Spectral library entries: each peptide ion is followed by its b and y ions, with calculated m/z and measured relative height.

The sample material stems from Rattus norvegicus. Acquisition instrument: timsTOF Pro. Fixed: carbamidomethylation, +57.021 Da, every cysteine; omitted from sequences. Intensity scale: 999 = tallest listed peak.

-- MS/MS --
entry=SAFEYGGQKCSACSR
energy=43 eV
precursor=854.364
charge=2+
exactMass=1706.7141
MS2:
Mz=306.145 rel=999 id=b3
Mz=435.187 rel=662 id=b4
Mz=493.219 rel=894 id=y4
Mz=580.251 rel=925 id=y5
Mz=740.281 rel=389 id=y6
Mz=868.376 rel=662 id=y7
Mz=996.435 rel=421 id=y8
Mz=1053.456 rel=641 id=y9
Mz=1110.478 rel=799 id=y10
Mz=1128.478 rel=326 id=b10
Mz=1273.541 rel=673 id=y11
Mz=1286.547 rel=263 id=b12
Mz=1402.584 rel=231 id=y12

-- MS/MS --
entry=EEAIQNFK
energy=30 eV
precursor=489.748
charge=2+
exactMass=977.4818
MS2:
Mz=259.092 rel=568 id=b2
Mz=294.181 rel=308 id=y2
Mz=408.224 rel=500 id=y3
Mz=536.283 rel=999 id=y4
Mz=649.367 rel=376 id=y5
Mz=720.404 rel=725 id=y6
Mz=849.446 rel=363 id=y7

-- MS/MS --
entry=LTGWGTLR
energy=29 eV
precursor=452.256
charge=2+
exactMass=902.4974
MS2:
Mz=215.139 rel=85 id=b2
Mz=272.160 rel=70 id=b3
Mz=288.203 rel=52 id=y2
Mz=389.251 rel=83 id=y3
Mz=446.272 rel=413 id=y4
Mz=458.240 rel=18 id=b4
Mz=515.261 rel=48 id=b5
Mz=632.352 rel=79 id=y5
Mz=689.373 rel=999 id=y6
Mz=729.393 rel=38 id=b7
Mz=790.421 rel=558 id=y7

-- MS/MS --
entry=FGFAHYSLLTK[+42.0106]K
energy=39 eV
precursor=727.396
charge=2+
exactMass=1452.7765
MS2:
Mz=317.218 rel=874 id=y2
Mz=352.166 rel=947 id=b3
Mz=418.266 rel=749 id=y3
Mz=531.350 rel=853 id=y4
Mz=560.262 rel=645 id=b5
Mz=644.434 rel=697 id=y5
Mz=723.325 rel=146 id=b6
Mz=731.466 rel=531 id=y6
Mz=810.357 rel=552 id=b7
Mz=894.529 rel=468 id=y7
Mz=923.441 rel=104 id=b8
Mz=1031.588 rel=489 id=y8
Mz=1036.525 rel=999 id=b9
Mz=1102.625 rel=801 id=y9
Mz=1137.573 rel=354 id=b10
Mz=1307.678 rel=302 id=b11